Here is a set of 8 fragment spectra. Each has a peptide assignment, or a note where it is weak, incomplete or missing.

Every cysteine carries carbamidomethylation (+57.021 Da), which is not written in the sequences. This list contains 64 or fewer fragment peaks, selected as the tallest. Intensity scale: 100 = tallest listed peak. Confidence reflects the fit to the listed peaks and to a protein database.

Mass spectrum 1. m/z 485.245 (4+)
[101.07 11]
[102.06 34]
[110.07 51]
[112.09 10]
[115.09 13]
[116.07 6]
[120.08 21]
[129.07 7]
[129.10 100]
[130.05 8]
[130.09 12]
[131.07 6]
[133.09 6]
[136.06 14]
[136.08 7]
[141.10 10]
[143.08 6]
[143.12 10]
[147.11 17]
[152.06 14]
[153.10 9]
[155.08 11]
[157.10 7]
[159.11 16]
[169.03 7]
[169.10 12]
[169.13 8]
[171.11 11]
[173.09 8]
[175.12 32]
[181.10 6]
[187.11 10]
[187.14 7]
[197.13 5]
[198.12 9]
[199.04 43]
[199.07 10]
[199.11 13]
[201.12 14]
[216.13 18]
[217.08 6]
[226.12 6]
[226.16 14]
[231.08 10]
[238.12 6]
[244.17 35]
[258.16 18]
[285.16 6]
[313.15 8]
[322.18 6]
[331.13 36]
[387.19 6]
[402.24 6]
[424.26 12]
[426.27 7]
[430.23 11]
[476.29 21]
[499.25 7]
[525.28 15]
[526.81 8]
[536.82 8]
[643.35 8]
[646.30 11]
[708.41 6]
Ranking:
* KSDVSEAATPSSKKPT[+79.9663]PK | 0.60
* KSDVSEAATPS[+79.9663]SKKPTPK | 0.15
* KSDVSEAATPSS[+79.9663]KKPTPK | 0.15
Peak labels, assuming the first: 129.10 y1-H2O | 244.17 y2 | 102.06 imm(E) | 476.29 y9-H3PO4(2+) | 216.13 b2 | 147.11 y1 | 525.28 y9(2+) | 226.16 y2-H2O | 199.11 b2-NH3 | 130.09 y1-NH3 | 424.26 y4-H3PO4 | 646.30 b6 | 430.23 b4 | 198.12 b2-H2O | 313.15 b3-H2O | 526.81 y10-H3PO4(2+) | 499.25 b5-H2O | 402.24 a4

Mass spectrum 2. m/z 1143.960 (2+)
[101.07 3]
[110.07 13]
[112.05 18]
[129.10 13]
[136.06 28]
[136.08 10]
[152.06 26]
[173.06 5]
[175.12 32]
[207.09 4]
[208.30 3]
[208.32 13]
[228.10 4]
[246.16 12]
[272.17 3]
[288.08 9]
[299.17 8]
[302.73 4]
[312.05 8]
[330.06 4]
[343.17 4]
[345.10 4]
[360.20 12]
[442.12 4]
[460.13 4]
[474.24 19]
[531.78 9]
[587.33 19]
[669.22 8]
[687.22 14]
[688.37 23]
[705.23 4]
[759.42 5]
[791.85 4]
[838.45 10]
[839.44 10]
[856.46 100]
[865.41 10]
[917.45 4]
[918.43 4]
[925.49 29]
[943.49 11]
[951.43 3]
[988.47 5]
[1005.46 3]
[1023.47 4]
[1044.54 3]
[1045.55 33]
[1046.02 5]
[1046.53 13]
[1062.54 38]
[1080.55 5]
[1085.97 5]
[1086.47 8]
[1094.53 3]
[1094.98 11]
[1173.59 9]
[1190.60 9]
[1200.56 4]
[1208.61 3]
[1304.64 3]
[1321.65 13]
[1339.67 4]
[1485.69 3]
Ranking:
* DGDGDSSAYMQHS[+79.9663]PATLNNAR | 0.99
Intensity explained: 62%
Peak labels: 856.46 y8 | 1062.54 y10-H3PO4 | 175.12 y1 | 925.49 y9-H3PO4 | 688.37 y6 | 474.24 y4 | 587.33 y5 | 687.22 b8-H2O | 110.07 imm(H) | 1321.65 y12-H3PO4 | 246.16 y2 | 360.20 y3 | 1094.98 prec-H3PO4(2+) | 136.08 imm(Y) | 838.45 y8-H2O | 839.44 y8-NH3 | 865.41 y16-H3PO4(2+) | 1190.60 y11-H3PO4 | 531.78 y10-H3PO4(2+) | 288.08 b3 | 173.06 b2 | 759.42 y7 | 705.23 b8 | 345.10 b4 | 460.13 b5 | 791.85 y13(2+) | 442.12 b5-H2O | 1023.47 y9 | 343.17 y3-NH3 | 101.07 imm(Q) | 951.43 y18-H3PO4(2+) | 1005.46 y9-H2O

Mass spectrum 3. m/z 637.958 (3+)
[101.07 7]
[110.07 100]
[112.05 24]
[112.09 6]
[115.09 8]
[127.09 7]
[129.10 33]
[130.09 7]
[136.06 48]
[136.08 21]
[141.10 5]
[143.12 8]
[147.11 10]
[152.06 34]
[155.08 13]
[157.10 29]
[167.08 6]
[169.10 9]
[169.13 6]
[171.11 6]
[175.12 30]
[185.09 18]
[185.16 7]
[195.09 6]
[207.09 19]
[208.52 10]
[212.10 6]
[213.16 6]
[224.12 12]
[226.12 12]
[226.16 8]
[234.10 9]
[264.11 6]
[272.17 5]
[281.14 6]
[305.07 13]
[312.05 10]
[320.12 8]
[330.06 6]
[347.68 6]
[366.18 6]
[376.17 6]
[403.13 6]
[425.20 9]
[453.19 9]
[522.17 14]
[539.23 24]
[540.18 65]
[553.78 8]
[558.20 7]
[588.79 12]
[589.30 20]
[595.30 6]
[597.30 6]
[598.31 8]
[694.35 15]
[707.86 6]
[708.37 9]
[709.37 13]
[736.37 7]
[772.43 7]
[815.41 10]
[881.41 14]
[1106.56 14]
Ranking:
* SPGTGPQT[+79.9663]PKGDGSFAATR | 0.90
Intensity explained: 21%
Peak labels: 175.12 y1 | 157.10 a2 | 185.09 b2 | 1106.56 y11 | 881.41 y9 | 709.37 y7 | 815.41 y17-H3PO4(2+) | 708.37 y14-H3PO4(2+) 13C | 553.78 y11(2+) | 101.07 imm(Q) | 736.37 y15-H3PO4(2+) | 595.30 y12-H3PO4(2+) | 707.86 y14-H3PO4(2+) | 112.09 imm(R-NH3) | 167.08 b2-H2O

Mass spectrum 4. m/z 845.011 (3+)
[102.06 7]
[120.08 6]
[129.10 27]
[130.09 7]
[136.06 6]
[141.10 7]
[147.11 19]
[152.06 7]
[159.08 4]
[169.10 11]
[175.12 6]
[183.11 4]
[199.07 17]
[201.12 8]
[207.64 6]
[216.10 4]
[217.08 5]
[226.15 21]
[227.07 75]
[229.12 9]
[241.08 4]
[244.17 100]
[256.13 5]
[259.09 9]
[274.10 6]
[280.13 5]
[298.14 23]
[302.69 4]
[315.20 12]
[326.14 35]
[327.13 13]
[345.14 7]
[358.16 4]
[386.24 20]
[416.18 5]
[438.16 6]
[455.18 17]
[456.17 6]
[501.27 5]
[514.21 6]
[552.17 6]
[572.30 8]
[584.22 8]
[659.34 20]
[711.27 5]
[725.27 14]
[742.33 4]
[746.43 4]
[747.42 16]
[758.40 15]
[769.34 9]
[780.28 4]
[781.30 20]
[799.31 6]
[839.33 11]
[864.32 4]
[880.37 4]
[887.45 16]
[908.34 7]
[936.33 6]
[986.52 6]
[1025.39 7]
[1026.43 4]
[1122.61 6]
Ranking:
* S[+79.9663]DVEENT[+79.9663]VPASEEVEVSADAAPK | 0.55
* SDVEENT[+79.9663]VPAS[+79.9663]EEVEVSADAAPK | 0.30
* S[+79.9663]DVEENTVPAS[+79.9663]EEVEVSADAAPK | 0.10
Peak labels, assuming the first: 244.17 y2 | 129.10 y1-H2O | 226.15 y2-H2O | 659.34 y7 | 386.24 y4 | 147.11 y1 | 887.45 y9 | 758.40 y8 | 315.20 y3 | 572.30 y6 | 130.09 y1-NH3 | 345.14 internal SADA | 102.06 imm(E) | 986.52 y10 | 936.33 b8-H3PO4 | 514.21 internal PASEE | 274.10 internal SAD | 256.13 internal PAS | 501.27 y5 | 358.16 internal VEE

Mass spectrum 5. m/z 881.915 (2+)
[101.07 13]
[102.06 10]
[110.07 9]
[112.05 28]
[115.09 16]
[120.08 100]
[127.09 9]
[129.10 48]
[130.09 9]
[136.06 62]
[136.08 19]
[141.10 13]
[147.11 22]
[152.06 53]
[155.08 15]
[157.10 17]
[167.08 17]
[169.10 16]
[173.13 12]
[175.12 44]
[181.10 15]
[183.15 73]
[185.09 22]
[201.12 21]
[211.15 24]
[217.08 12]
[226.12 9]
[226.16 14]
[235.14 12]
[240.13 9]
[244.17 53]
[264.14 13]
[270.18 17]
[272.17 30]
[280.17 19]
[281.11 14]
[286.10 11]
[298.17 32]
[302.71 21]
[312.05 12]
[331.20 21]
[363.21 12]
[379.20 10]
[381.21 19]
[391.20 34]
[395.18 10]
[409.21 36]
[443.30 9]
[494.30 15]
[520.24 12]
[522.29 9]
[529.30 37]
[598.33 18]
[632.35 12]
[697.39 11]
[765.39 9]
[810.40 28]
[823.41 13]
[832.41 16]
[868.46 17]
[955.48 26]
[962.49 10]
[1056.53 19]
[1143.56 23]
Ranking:
* [-17.0265]-QISPLSTSGNVS[+79.9663]PTSPK | 0.99
Intensity explained: 36%
Peak labels: 244.17 y2 | 129.10 y1-H2O | 529.30 y5 | 409.21 b4 | 391.20 b4-H2O | 298.17 internal ISP | 955.48 y10-H3PO4 | 1143.56 y12-H3PO4 | 147.11 y1 | 331.20 y3 | 381.21 a4 | 280.17 internal ISP-H2O | 1056.53 y11-H3PO4 | 598.33 y6-H3PO4 | 868.46 y9-H3PO4 | 494.30 a5 | 226.16 y2-H2O | 101.07 imm(Q) | 697.39 y7-H3PO4 | 522.29 b5 | 130.09 y1-NH3

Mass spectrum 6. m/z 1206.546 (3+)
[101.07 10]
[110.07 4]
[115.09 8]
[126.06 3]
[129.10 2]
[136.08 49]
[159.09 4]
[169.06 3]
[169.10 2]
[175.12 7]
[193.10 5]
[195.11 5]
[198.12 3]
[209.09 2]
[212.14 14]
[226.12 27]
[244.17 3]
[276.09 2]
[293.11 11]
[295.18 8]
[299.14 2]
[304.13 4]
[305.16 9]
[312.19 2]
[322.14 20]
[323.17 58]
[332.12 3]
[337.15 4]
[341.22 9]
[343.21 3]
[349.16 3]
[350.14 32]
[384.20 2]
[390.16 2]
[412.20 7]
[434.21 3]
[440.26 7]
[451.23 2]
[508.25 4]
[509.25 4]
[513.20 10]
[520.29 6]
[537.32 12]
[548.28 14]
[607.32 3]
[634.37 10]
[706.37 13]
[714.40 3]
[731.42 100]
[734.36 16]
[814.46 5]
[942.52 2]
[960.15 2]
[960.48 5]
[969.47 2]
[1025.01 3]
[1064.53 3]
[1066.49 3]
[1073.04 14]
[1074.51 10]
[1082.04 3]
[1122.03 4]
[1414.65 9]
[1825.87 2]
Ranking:
* [+42.0106]-SGYYEPPQPQWPPAGGQVSGWEHQT[+79.9663]PPPPPAR | 0.85
Intensity explained: 76%
Peak labels: 731.42 y7 | 323.17 internal PPQ | 136.08 imm(Y) | 350.14 b3 | 226.12 internal PQ | 322.14 a3 | 734.36 internal PPQPQW | 1073.04 y21-H3PO4(2+) | 548.28 internal PPQPQ | 537.32 y5 | 293.11 internal YE | 513.20 b4 | 101.07 imm(Q) | 634.37 y6 | 175.12 y1 | 440.26 y4 | 412.20 internal PQW | 520.29 y5-NH3 | 814.46 y8-H3PO4 | 195.11 internal PP | 159.09 imm(W) | 110.07 imm(H) | 509.25 internal PQWP | 508.25 internal PPAGGQ | 1122.03 y21(2+) | 332.12 b3-H2O | 198.12 internal PQ-CO | 169.06 b2-H2O | 343.21 y3 | 451.23 internal PQPQ | 942.52 y9-H3PO4 | 390.16 internal YEP | 169.10 internal PA

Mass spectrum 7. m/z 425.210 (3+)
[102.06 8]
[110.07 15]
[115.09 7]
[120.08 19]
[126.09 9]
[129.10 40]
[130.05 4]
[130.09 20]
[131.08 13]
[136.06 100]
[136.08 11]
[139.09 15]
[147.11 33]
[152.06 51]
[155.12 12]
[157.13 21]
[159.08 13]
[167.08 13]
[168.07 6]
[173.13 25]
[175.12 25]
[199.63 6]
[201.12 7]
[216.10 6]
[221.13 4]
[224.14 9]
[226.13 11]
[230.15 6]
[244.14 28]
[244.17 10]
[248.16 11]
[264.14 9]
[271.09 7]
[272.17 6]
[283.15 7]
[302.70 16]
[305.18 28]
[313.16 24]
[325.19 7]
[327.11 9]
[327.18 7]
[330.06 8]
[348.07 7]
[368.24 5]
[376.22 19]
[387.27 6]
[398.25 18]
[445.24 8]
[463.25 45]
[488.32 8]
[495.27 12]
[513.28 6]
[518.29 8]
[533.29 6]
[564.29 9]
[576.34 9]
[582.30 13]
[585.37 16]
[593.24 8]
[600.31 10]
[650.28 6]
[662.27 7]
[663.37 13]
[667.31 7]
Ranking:
* RSS[+79.9663]LSSLSAGTK | 0.75
* RSSLS[+79.9663]SLSAGTK | 0.10
* RS[+79.9663]SLSSLSAGTK | 0.10
Peak labels, assuming the first: 463.25 y5 | 129.10 y1-H2O | 147.11 y1 | 305.18 y3 | 244.14 b2 | 313.16 b3-H3PO4 | 130.09 y1-NH3 | 376.22 y4 | 663.37 y7 | 226.13 b2-H2O | 248.16 y2 | 600.31 b6-H3PO4 | 576.34 y6 | 593.24 b5-H2O | 445.24 y5-H2O | 230.15 y2-H2O | 513.28 b5-H3PO4 | 216.10 internal SAG

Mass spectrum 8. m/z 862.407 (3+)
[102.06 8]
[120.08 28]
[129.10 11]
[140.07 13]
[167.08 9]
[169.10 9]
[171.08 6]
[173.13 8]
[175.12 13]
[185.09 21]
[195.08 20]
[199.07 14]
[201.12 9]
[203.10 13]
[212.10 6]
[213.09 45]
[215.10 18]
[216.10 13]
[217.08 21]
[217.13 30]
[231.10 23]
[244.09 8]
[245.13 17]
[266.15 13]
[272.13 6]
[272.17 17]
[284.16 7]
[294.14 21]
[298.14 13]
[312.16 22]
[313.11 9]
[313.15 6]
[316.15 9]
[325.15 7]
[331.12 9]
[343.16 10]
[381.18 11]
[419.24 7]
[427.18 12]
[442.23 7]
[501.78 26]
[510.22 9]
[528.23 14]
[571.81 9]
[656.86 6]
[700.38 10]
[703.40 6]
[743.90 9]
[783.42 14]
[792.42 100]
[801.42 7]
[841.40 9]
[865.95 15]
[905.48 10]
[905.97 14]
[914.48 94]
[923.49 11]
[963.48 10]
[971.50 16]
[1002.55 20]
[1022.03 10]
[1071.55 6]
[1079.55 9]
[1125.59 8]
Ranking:
* ETVDTNPFPSSAVAS[+79.9663]PTTAGRFPR | 0.99
Intensity explained: 79%
Peak labels: 792.42 y16-H3PO4(2+) | 914.48 y18-H3PO4(2+) | 213.09 b2-H2O | 217.13 internal PF-CO | 120.08 imm(F) | 501.78 y9(2+) | 231.10 b2 | 312.16 b3-H2O | 217.08 internal DT | 185.09 internal PS | 1002.55 y9 | 215.10 internal VD | 245.13 internal PF | 272.17 y2 | 971.50 y19-H3PO4(2+) | 865.95 y17-H3PO4(2+) | 199.07 internal DT-H2O | 528.23 b5-H2O | 203.10 a2 | 175.12 y1 | 298.14 internal TVD-H2O | 216.10 internal TN | 427.18 b4-H2O | 700.38 y14-H3PO4(2+) | 963.48 y18(2+) | 343.16 internal PSSA | 1022.03 y20-H3PO4(2+) | 743.90 y15-H3PO4(2+) | 167.08 internal PS-H2O | 571.81 y11-H3PO4(2+) | 331.12 internal DTN | 841.40 y16(2+) | 316.15 internal TVD | 201.12 internal TV | 313.11 internal DTN-H2O | 1079.55 y21-H3PO4(2+) | 173.13 internal TV-CO | 102.06 a1 | 442.23 internal PSSAV | 419.24 y3 | 212.10 internal NP | 656.86 y13-H3PO4(2+) | 703.40 y6 | 272.13 internal PSS

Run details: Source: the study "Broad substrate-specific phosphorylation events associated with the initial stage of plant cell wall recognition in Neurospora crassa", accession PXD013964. The sample is from Neurospora crassa. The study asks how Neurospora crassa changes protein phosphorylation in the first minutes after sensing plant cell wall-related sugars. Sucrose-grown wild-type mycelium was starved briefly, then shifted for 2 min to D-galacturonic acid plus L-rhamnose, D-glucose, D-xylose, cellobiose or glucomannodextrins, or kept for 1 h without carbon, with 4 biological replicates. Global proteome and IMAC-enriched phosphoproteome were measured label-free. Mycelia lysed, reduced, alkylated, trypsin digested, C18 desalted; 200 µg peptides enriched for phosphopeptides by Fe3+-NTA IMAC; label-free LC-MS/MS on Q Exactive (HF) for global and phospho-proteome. Proteolysis: trypsin.